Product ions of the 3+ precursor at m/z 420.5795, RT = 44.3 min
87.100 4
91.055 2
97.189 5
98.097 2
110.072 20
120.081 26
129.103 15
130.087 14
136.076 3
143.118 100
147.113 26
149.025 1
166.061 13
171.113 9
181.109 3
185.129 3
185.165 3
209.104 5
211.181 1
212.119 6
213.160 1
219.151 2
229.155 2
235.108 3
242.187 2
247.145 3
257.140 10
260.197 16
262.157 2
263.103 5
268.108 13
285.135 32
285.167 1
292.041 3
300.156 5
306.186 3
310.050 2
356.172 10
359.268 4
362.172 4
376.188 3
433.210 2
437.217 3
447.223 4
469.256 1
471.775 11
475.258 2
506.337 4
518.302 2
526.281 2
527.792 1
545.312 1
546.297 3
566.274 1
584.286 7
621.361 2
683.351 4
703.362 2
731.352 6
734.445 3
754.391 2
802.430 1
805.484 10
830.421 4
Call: GIFHALDFVIK
Assignment confidence: high
PTMs: none
Elemental formula: C62H94N14O14
Calculated mass: 1258.7074 Da
Error: +7.4 ppm
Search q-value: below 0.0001
Measured neutral mass: 1258.717 Da
Explained peaks:
87.100 4 ?
91.055 2 ?
97.189 5 ?
98.097 2 ?
110.072 20 imm H
120.081 26 imm F
129.103 15 y1-H2O
130.087 14 y1-NH3
136.076 3 ?
143.118 100 a2
147.113 26 y1
149.025 1 ?
166.061 13 ?
171.113 9 b2
181.109 3 internal HA-CO
185.129 3 internal AL
185.165 3 internal VI-CO
209.104 5 internal HA
211.181 1 ?
212.119 6 ?
213.160 1 internal VI
219.151 2 internal FV-CO
229.155 2 ?
235.108 3 internal DF-CO
242.187 2 y2-H2O
247.145 3 internal FV
257.140 10 internal FH-CO
260.197 16 y2
262.157 2 ?
263.103 5 internal DF
268.108 13 ?
285.135 32 internal FH
285.167 1 ?
292.041 3 ?
300.156 5 internal ALD
306.186 3 ?
310.050 2 ?
356.172 10 internal FHA
359.268 4 y3
362.172 4 internal DFV
376.188 3 internal LDF
433.210 2 ?
437.217 3 internal HALD
447.223 4 internal ALDF
469.256 1 internal IFHA
471.775 11 y8(2+)
475.258 2 internal LDFV
506.337 4 y4
518.302 2 ?
526.281 2 b5
527.792 1 ?
545.312 1 y9(2+)
546.297 3 ?
566.274 1 ?
584.286 7 ?
621.361 2 y5
683.351 4 ?
703.362 2 ?
731.352 6 ?
734.445 3 y6
754.391 2 b7
802.430 1 ?
805.484 10 y7
830.421 4 ?

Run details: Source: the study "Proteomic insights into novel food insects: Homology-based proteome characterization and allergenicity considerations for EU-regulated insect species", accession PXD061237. The sample: material: dried whole insect powder. Digestion of the proteins employed trypsin. Acquisition was done on Q Exactive HF.